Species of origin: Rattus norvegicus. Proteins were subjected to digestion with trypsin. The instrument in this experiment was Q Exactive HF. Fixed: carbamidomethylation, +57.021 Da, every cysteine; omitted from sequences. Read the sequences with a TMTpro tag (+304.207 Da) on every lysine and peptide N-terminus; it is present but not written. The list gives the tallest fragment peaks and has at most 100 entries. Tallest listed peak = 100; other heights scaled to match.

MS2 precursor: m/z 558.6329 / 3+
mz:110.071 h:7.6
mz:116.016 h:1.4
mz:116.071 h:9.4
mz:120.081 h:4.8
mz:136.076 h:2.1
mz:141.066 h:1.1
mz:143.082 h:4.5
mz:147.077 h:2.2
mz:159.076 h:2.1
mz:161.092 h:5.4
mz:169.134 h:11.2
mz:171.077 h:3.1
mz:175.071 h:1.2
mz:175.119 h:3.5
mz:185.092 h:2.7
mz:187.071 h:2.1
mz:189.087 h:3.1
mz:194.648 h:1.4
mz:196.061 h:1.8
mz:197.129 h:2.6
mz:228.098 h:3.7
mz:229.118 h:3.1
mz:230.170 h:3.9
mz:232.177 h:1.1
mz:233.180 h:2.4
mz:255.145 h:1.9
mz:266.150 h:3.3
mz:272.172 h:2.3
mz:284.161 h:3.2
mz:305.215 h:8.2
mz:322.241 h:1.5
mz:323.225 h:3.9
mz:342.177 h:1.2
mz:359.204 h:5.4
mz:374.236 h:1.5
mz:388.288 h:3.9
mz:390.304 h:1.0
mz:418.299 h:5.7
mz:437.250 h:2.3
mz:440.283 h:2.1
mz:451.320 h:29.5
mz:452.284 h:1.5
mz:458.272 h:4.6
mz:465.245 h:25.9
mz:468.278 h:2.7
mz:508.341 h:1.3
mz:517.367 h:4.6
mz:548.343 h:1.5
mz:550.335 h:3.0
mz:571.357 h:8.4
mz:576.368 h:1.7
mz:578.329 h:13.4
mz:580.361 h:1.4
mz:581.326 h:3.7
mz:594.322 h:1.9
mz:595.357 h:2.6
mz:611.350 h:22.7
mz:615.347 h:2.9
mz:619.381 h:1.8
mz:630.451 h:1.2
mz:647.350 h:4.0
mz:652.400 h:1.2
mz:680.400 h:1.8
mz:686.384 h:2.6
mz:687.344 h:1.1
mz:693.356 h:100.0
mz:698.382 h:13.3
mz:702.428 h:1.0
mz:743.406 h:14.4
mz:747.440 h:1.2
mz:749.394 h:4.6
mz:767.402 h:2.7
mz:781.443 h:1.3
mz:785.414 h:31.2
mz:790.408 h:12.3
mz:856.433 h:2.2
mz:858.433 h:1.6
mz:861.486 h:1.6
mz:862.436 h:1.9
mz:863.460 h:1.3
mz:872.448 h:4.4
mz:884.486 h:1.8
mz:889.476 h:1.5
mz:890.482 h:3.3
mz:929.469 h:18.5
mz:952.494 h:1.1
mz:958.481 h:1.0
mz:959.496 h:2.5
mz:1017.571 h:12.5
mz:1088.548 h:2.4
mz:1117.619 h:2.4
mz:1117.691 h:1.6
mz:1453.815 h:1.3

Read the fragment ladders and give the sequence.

Converting the precursor at m/z 558.6329 (3+) to neutral mass gives 1672.877 Da.

y fragments, read from the C-terminus, starting with one water and one proton (19.018):
y1 451.320: +432.302 = K(+304.21)
y2 611.350: +160.030 = C(+57.02)
y3 698.382: +87.032 = S
y4 785.414: +87.032 = S
y5 884.486: +99.072 = V
The whole peptide (MH+) lies 789.40 above the last y ion, matching an unread stretch

We read the b series from the N-terminus, starting from a proton (1.007):
b1 465.245: +464.238 = C(+57.02) with the terminal +304.21
b2 578.329: +113.084 = L/I
b3 693.356: +115.027 = D
b4 790.408: +97.052 = P
b5 889.476: +99.068 = V

Calculated mass 1672.877 Da; matched peptide CLDPVSSCK. These steps cannot tell L from I.

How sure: very strong
Fragment ions: {"b3": 693.356, "y4": 785.414, "y1": 451.320, "b1": 465.245, "y2": 611.350, "b2": 578.329, "y3": 698.382, "b4": 790.408, "internal-PV-CO": 169.134, "intact tag": 305.215, "internal-PVS-H2O": 266.150, "internal-PVS": 284.161, "internal-LD": 229.118, "a2": 550.335, "y4-H2O": 767.402, "internal-PV": 197.129, "a1": 437.250, "internal-SS-CO": 147.077, "y2-NH3": 594.322, "y5": 884.486, "a5": 861.486, "b5": 889.476, "internal-SS": 175.071}